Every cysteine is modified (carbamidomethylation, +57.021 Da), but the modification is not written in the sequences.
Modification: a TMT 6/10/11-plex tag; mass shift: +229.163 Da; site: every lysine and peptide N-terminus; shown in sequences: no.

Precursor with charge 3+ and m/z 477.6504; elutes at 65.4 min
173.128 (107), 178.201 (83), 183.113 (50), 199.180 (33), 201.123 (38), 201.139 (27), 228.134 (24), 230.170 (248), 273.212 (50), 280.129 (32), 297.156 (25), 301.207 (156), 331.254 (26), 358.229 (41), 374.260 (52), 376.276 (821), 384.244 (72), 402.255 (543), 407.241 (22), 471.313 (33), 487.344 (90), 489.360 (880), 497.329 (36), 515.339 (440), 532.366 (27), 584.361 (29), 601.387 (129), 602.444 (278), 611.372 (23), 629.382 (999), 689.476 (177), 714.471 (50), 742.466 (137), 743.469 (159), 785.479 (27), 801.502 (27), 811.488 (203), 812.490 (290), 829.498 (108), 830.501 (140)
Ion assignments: [(173.128, "internal-LS-CO"), (183.113, "internal-LS-H2O"), (201.123, "internal-LS"), (228.134, "internal-LN"), (230.170, "cleaved tag"), (273.212, "a1"), (301.207, "b1"), (374.260, "a2"), (376.276, "y1"), (384.244, "b2-H2O"), (402.255, "b2"), (487.344, "a3"), (489.360, "y2"), (497.329, "b3-H2O"), (515.339, "b3"), (601.387, "a4"), (602.444, "y3"), (611.372, "b4-H2O"), (629.382, "b4"), (689.476, "y4"), (714.471, "a5"), (742.466, "b5"), (801.502, "a6"), (811.488, "b6-H2O"), (829.498, "b6")]
Possible sequences:
1) ATLNLSLLK, almost certain, 99%
PTMs: only the fixed ones
Molecular formula: C60[13C]8H121N13[15N]2O17
Theoretical neutral mass: 1429.9274 Da
Precursor mass error: +1.4 ppm
Share of listed intensity explained: 85%
Bond coverage: 8 of 8
From protein: Thiosulfate sulfurtransferase (Tst, P52196)
Residues: 155-163
Protein's organism: Mus musculus
Measured neutral mass: 1429.929 Da
Residues the ladder does not order: none

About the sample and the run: Organism: Mus musculus. Conditions of this sample: run type: fraction series; material: liver; genotype: Hlcs floxed; time: 24 h fasted; tmt mix: eGFP-injected control and iCre-injected Hlcs liver knockout; fraction: 12. Enzymatic digestion was performed using trypsin. Data were collected with HCD fragmentation on Orbitrap Fusion Lumos.